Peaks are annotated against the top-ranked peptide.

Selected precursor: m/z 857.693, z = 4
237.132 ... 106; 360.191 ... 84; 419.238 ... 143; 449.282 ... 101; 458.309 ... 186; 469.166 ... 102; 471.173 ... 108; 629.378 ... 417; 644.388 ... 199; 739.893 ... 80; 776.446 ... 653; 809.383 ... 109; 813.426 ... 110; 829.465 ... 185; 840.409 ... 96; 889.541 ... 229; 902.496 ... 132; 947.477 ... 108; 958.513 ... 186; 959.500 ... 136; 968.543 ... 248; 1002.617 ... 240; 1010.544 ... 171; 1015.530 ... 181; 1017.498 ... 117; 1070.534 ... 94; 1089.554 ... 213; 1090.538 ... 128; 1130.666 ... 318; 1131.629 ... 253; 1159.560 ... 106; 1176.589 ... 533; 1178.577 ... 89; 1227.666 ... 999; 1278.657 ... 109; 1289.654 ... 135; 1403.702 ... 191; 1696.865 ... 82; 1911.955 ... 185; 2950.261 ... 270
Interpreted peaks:
y4+ 458.309
y5+ +W 644.388
y7+ +NA 829.465
y8+ +E 958.513
y9+ +M 1089.554
y10+ +S 1176.589
y11+ +L 1289.654
y12+ +N 1403.702
b2+ +HV 237.132
b4+ +VL 449.282
b9+ 1010.544
b13++ 739.893
b14++ +F 813.426
b15+ +A 1696.865
b17+ +SQ 1911.955
y10-NH3+ 1159.560
b17-H2O++ 947.477
Candidates, best first:
#1 HVVLGTQQFKPNEFASQINLSMENAWGILR | 99%
Monoisotopic mass: 3426.7507 Da
Organism: Danio rerio
Observed mass: 3426.743 Da

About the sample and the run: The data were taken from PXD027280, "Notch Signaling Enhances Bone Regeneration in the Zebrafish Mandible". The sample was prepared from Danio rerio. Recorded for this sample: material: regenerating mandible tissue. The sample was digested using trypsin. Data were collected on Q Exactive HF. Charge deconvolution was applied to those fragments whose charge was readable.